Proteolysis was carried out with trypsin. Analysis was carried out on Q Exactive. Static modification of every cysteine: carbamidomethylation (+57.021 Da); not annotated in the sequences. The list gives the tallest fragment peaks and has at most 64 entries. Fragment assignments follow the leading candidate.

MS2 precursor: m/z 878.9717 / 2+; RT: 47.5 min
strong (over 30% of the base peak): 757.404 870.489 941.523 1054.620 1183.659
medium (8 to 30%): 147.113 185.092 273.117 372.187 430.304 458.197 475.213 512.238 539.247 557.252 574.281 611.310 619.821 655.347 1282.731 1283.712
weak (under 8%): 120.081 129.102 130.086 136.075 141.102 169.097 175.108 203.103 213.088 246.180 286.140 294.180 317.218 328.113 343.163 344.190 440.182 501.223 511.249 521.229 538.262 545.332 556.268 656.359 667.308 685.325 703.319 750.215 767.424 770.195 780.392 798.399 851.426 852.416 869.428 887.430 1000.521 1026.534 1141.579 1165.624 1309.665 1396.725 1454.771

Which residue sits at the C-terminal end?
Lysine, symbol K.

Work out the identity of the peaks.
y1+ +K 147.11 | y2+ +V 246.18 | y3+ +A 317.22 | y4+ +L 430.30 | y5+ +D 545.33 | y7+ +PD 757.40 | y8+ +I 870.49 | y9+ +A 941.52 | y10+ +L 1054.62 | y11+ +E 1183.66 | y12+ +V 1282.73 | b2+ +TT 203.10 | b5+ +TGN 475.21 | b6+ +V 574.28 | b7+ +E 703.32 | b9+ +LA 887.43 | b10+ +I 1000.52 | y1-H2O+ 129.10 | y1-NH3+ 130.09 | y11-H2O+ 1165.62 | b2-H2O+ 185.09 | b3-H2O+ 286.14 | b4-H2O+ 343.16 | b5-NH3+ 458.20 | b6-H2O+ 556.27 | b6-NH3+ 557.25 | b7-H2O+ 685.33 | b8-H2O+ 798.40 | b9-H2O+ 869.43 | a2+ 175.11 | int PD 213.09 | int TGN 273.12 | int PDD 328.11 | int TGNV 372.19

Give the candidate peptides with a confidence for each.
TTTGNVELAIPDDLAVK, very strong, 99%

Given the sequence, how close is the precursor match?
The computed m/z is 878.9700; the error is therefore +1.9 ppm.